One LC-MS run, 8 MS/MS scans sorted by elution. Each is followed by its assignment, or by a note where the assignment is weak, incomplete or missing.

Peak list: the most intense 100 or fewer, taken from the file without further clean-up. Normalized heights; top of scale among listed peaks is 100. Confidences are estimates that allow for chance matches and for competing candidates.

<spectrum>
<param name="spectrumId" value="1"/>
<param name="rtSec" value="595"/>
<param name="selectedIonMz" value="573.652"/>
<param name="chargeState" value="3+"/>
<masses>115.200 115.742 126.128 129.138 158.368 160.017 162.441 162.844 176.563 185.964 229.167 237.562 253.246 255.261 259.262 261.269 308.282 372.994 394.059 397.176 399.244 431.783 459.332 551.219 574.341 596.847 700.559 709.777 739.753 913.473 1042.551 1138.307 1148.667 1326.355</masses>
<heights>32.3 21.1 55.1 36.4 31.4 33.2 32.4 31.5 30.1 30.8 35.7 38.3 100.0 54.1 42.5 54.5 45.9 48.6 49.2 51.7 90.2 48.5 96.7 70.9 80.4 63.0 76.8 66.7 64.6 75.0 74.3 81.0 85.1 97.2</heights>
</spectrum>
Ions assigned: none made
Putative IDs: unidentified
Neutral mass: 1717.934 Da

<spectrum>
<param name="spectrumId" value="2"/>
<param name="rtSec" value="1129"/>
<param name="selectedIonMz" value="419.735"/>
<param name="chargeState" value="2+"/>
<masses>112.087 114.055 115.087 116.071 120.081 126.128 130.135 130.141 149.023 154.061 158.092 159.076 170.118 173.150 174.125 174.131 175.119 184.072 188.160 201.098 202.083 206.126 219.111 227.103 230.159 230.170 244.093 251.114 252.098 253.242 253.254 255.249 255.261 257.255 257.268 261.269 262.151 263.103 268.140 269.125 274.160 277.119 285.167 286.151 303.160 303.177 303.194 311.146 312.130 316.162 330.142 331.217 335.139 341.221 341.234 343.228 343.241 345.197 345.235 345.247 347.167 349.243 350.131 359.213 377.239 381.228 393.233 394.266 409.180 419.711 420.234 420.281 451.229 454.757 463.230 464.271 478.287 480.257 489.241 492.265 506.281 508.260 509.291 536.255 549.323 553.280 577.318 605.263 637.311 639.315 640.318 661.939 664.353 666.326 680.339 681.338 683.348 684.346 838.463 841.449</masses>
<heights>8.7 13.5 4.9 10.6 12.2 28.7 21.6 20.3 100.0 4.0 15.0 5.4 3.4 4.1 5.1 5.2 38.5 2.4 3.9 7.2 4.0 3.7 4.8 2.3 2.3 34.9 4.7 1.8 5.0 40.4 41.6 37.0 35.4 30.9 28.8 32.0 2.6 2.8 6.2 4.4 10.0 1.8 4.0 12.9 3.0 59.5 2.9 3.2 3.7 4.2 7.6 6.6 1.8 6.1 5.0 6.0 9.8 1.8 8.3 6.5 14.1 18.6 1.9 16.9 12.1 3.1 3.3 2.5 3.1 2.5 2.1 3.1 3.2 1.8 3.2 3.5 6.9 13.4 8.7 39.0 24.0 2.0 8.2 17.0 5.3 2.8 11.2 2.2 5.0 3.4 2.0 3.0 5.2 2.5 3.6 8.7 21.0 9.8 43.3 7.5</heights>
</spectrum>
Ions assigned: none made
Putative IDs: no reliable match
Neutral mass: 837.455 Da

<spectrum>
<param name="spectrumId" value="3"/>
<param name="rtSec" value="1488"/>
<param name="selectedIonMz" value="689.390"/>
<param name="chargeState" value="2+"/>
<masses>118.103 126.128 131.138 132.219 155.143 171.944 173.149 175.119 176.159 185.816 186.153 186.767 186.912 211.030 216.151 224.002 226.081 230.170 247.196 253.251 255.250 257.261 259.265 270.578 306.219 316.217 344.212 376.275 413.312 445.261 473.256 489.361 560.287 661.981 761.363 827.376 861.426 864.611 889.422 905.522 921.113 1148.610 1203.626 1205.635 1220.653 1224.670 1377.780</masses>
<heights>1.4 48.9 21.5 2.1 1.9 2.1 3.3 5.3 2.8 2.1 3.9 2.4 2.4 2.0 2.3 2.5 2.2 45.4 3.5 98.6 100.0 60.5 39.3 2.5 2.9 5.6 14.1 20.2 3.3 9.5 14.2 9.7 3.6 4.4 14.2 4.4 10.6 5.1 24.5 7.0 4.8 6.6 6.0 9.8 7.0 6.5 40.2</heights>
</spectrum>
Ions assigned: y1 = 376.275; y2 = 489.361; y6 = 905.522; b1 = 344.212; b2 = 473.256; b3 = 560.287; b5 = 761.363; b6 = 889.422; a1 = 316.217; a2 = 445.261; a6 = 861.426; precursor = 1377.780; cleaved tag = 230.170; reporter ion = 126.128; reporter ion = 131.138
Putative IDs:
1. [TMT6plex]-NESSNQIK[TMT6plex], very likely, 85%
Backbone bonds with an ion: 6 of 7
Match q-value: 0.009
Protein match: NAB domain-containing protein (KIW84_070753, A0A9D4VIP6)
Neutral mass: 1376.765 Da

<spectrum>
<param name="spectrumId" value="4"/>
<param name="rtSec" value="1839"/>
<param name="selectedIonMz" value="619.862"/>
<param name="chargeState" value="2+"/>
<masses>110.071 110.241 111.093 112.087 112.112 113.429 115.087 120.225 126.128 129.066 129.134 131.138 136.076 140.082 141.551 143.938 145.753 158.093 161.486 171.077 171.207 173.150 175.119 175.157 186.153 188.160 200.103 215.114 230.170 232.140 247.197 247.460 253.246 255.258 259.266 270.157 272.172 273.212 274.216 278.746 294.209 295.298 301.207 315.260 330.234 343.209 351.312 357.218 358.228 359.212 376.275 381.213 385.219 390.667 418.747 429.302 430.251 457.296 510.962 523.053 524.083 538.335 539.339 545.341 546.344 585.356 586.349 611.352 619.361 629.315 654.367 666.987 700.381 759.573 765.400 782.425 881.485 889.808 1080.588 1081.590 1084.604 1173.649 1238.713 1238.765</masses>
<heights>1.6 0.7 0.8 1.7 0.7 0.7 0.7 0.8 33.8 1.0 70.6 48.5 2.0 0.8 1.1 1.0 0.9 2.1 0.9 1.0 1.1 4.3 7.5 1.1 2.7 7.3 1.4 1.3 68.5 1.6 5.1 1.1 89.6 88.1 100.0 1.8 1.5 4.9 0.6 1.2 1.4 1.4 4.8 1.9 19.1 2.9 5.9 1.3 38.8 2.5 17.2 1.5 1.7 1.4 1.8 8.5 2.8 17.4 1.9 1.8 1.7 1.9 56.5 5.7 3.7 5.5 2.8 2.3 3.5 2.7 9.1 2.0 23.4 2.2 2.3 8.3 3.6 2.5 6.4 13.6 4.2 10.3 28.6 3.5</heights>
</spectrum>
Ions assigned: none made
Putative IDs: unknown
Neutral mass: 1237.709 Da

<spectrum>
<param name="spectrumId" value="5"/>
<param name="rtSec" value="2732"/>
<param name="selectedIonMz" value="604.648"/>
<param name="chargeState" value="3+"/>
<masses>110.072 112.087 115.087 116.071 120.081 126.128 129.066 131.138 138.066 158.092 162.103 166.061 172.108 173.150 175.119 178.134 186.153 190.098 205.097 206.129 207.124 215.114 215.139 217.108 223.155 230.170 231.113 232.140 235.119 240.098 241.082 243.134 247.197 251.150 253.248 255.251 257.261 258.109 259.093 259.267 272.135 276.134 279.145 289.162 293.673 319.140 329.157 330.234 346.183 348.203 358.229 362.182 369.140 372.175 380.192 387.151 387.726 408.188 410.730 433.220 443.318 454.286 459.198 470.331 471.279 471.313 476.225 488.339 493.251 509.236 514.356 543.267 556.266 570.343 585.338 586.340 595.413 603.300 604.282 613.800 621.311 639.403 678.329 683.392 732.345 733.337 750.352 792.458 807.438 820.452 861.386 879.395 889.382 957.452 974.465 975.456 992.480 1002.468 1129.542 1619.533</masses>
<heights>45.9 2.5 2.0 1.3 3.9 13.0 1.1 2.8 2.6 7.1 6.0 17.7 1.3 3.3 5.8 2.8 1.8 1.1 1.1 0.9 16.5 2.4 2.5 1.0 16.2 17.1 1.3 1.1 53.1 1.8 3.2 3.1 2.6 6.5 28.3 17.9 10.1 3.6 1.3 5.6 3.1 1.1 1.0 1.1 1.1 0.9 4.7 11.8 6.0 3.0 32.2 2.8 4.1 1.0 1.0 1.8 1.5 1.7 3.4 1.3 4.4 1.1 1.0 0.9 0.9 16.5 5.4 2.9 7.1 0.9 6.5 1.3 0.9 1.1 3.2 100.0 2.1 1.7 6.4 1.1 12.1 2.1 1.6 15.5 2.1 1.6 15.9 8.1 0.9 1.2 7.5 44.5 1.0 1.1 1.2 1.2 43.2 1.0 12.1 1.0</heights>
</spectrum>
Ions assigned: y1 = 175.119; y2 = 232.140; y3 = 289.162; y4 = 346.183; y5 = 493.251; y6 = 621.311; y7 = 750.352; y8 = 879.395; y9 = 992.480; y10 = 1129.542; y11++ = 613.800; b1 = 358.229; b2 = 471.313; b3 = 586.340; b4 = 683.392; b5 = 820.452; b5++ = 410.730; y1-NH3 = 158.092; y2-NH3 = 215.114; y3-NH3 = 272.135; y4-NH3 = 329.157; y5-NH3 = 476.225; y7-H2O = 732.345; y8-H2O = 861.386; y9-H2O = 974.465; y9-NH3 = 975.456; y10-H2O++ = 556.266; b2-NH3 = 454.286; a1 = 330.234; a2 = 443.318; a5 = 792.458; FG internal = 205.097; PH-CO internal = 207.124; IE-CO internal = 215.139; HI-CO internal = 223.155; PH internal = 235.119; EQ-H2O internal = 240.098; EE-H2O internal = 241.082; IE internal = 243.134; HI internal = 251.150; EQ internal = 258.109; EE internal = 259.093; QF internal = 276.134; FGGG internal = 319.140; PHI internal = 348.203; HIE-H2O internal = 362.182; EEQ-H2O internal = 369.140; IEE internal = 372.175; HIE internal = 380.192; EEQ internal = 387.151; HIEE internal = 509.236; imm(H) = 110.072; imm(R-NH3) = 112.087; imm(F) = 120.081; cleaved tag = 230.170; reporter ion = 126.128; reporter ion = 131.138
Putative IDs:
1. [TMT6plex]-QLDPHIEEQFGGGR, near certain, 99%
Backbone bonds with an ion: 13 of 13
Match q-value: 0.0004
Protein match: 40S ribosomal protein S8 (KIW84_046117, A0A9D4XLY2)
Neutral mass: 1810.922 Da

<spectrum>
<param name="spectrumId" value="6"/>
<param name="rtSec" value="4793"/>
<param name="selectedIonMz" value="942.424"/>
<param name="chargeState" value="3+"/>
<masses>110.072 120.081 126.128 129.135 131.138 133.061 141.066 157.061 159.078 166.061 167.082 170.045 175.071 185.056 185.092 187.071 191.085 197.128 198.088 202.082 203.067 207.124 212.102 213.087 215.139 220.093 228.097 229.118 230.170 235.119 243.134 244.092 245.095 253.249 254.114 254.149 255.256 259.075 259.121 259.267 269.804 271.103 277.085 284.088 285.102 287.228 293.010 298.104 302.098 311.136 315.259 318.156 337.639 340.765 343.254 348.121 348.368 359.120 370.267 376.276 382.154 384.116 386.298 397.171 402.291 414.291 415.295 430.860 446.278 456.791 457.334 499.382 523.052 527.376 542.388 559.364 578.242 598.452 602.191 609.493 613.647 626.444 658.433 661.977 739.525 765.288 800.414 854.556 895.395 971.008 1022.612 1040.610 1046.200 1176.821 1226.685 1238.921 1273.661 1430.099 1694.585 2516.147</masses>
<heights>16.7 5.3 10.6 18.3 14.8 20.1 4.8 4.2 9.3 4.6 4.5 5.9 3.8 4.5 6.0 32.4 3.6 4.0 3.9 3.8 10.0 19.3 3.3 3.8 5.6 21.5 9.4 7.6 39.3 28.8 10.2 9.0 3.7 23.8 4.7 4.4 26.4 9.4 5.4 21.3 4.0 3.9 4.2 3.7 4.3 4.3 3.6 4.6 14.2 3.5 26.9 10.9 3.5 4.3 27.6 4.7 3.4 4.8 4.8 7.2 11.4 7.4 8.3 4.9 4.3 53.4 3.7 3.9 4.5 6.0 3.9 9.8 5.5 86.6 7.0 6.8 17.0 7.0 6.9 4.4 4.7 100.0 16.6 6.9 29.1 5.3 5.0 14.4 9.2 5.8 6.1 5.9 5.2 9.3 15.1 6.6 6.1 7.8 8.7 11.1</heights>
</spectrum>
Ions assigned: none made
Putative IDs: not identified
Neutral mass: 2824.250 Da

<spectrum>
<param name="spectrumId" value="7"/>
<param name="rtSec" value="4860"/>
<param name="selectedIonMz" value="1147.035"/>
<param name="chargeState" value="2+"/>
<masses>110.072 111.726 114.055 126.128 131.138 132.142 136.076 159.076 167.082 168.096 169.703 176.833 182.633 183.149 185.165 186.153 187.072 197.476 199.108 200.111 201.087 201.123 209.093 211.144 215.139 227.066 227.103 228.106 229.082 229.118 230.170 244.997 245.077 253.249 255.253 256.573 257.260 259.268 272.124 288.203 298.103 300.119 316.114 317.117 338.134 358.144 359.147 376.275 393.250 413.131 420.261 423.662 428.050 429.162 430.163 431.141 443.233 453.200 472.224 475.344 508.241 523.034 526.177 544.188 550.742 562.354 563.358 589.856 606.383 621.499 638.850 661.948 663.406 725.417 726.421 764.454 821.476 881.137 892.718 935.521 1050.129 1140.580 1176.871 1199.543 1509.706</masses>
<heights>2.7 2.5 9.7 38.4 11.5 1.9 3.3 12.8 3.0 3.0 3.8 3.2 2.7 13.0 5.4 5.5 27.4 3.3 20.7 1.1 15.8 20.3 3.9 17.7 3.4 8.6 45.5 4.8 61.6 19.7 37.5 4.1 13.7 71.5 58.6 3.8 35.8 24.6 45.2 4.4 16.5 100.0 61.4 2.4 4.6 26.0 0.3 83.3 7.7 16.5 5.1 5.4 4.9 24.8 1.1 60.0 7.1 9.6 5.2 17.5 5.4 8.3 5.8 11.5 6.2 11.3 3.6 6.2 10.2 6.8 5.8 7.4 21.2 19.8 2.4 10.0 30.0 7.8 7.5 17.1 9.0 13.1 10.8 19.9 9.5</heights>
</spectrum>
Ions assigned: y1 = 376.275; y2 = 475.344; y3 = 606.383; y4 = 663.406; y5 = 764.454; y6 = 821.476; y7 = 935.521; y9 = 1199.543; b1 = 114.055; b2 = 229.082; b3 = 300.119; b4 = 429.162; b5 = 544.188; b5-H2O = 526.177; a2 = 201.087; a3 = 272.124; DAE-H2O internal = 298.103; DAE internal = 316.114; DAED internal = 431.141; cleaved tag = 230.170; reporter ion = 126.128; reporter ion = 131.138; reporter ion 13C = 132.142; DAE internal 13C = 317.117; b4 13C = 430.163
Putative IDs:
1. [+42.0106]-ADAEDIQPLVC[+45.9877]DNGTGMVK[+229.1629], very likely, 90%
Neutral mass: 2292.055 Da

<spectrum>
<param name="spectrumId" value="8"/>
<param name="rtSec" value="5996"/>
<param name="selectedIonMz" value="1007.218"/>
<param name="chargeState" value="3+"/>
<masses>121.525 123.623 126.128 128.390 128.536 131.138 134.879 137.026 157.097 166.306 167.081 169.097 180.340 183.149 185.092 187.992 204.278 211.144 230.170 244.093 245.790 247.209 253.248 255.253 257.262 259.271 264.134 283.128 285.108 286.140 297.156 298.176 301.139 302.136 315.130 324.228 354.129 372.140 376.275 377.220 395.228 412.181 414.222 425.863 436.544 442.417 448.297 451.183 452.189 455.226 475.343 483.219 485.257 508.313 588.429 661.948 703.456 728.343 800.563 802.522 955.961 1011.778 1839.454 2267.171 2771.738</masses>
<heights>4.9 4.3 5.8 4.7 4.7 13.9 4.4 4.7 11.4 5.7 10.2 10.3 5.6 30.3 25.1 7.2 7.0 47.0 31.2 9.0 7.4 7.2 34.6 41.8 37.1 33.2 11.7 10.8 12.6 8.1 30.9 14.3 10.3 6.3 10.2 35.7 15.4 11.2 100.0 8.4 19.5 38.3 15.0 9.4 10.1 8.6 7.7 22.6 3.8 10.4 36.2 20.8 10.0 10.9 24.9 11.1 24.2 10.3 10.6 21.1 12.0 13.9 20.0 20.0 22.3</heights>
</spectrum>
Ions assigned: none made
Putative IDs: none found
Neutral mass: 3018.632 Da

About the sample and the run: Organism of origin: Lathyrus oleraceus subsp. oleraceus. Conditions of this sample: material: seed protein isolate. The peptides result from digestion with trypsin. Acquisition instrument: Q Exactive.